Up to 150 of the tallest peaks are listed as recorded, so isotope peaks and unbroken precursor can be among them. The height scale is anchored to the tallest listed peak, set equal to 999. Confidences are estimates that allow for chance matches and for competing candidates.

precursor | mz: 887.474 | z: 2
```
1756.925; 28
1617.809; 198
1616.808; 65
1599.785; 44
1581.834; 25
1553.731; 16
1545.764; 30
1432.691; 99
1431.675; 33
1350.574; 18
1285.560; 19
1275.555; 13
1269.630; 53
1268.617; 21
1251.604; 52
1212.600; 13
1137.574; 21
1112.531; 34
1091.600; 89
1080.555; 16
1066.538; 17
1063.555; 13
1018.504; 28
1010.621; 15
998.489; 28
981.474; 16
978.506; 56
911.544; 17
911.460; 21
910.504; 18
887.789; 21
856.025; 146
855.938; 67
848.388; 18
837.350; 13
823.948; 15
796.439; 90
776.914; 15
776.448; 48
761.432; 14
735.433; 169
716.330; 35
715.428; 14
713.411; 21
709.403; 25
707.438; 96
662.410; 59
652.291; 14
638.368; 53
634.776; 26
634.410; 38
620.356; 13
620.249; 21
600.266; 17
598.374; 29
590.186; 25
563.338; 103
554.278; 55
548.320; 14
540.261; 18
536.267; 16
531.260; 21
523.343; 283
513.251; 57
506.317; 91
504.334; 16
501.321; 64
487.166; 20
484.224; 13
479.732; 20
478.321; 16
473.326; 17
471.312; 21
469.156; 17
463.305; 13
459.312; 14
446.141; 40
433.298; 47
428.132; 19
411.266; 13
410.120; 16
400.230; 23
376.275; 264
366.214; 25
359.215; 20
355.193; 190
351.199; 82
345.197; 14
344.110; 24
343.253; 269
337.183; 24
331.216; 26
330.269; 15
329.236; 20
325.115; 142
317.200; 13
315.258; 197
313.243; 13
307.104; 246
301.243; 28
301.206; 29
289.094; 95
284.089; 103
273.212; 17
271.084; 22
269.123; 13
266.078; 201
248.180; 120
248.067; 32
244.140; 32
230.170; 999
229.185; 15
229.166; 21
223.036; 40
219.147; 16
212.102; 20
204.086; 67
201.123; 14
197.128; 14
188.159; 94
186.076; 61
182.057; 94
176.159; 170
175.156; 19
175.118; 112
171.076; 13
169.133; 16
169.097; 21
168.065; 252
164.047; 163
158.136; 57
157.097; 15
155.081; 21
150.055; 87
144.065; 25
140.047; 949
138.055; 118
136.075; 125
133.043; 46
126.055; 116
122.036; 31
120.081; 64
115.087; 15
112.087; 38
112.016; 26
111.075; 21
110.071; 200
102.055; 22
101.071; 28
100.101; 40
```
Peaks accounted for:
y1 +K(+229.16) 376.275
y2 +F 523.343
y3 +D 638.368
y4 +A 709.403
y5 +S 796.439
y6 +D 911.460
y7 +S 998.489
y8 +N 1112.531
y10 +GV 1268.617
y11 +Y 1431.675
b1 +(+229.16)-I 343.253
b2 +Y 506.317
b3 +G 563.338
b4 +V 662.410
b5 +N 776.448
b7 +SD 978.506
b10 +SAD 1251.604
y3-18 620.356
y7-17 981.474
a1 315.258
a2 478.321
a4 634.410
immonium F 120.081
immonium Y 136.075
whole tag 230.170
Ranking:
1) (+229.16)-IYGVNSDSADFK(+229.16) (confidence 0.99)
Share of listed intensity explained: 31%; Backbone bonds with an ion: 11 of 11; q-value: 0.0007; Residues the ladder does not order: none

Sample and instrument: Species of origin: Nematostella vectensis. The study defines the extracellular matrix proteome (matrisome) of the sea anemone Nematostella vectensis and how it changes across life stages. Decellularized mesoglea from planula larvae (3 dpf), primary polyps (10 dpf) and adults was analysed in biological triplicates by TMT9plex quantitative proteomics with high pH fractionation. The sample: material: decellularized mesoglea (extracellular matrix). The proteins had been digested by trypsin. Instrument of acquisition: Q Exactive.